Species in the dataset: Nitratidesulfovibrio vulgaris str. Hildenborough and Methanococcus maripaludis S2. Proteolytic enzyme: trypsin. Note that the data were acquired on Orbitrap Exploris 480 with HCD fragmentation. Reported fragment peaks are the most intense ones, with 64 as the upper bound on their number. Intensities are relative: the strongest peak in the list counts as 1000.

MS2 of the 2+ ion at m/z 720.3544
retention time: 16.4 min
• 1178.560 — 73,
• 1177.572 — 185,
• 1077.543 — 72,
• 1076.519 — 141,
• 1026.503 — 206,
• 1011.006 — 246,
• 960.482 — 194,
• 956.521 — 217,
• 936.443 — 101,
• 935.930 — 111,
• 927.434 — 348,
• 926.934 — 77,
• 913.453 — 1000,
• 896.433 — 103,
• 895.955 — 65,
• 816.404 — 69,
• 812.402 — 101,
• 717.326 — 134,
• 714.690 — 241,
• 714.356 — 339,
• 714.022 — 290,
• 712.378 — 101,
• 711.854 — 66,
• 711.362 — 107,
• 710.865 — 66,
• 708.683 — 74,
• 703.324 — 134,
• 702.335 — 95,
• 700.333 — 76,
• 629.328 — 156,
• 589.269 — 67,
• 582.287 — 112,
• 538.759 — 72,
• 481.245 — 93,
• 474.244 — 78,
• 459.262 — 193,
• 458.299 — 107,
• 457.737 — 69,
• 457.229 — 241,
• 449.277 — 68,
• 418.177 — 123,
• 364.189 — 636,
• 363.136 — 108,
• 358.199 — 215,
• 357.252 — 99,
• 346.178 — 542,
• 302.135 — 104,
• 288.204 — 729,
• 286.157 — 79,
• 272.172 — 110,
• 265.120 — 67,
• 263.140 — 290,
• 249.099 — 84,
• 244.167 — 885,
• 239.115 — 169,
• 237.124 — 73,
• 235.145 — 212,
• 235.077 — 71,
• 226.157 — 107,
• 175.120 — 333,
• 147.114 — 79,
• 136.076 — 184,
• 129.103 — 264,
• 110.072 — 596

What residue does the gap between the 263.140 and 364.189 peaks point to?
The difference is 101.049, which corresponds to threonine (T), residue mass 101.048.

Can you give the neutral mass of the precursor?
Taking the proton mass 1.00728 off the m/z and then multiplying by 2 gives 1438.694 Da.

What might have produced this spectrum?
- VYTYPVQDQNGR (prob. 0.98)

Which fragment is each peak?
175.12 y1, 474.24 y4, 589.27 y5, 717.33 y6, 816.40 y7, 913.45 y8, 457.23 y8++, 1076.52 y9, 538.76 y9++, 1177.57 y10, 263.14 b2, 364.19 b3, 896.43 y8-NH3, 235.15 a2, 136.08 imm(Y)

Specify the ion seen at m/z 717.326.
That peak, m/z 717.326, is y6: the last 6 residues (QDQNGR), charge 1+.

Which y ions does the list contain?
y1, y4, y5, y6, y7, y8, y9 and y10.

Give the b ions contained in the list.
b2 and b3.

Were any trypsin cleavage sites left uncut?
There are none.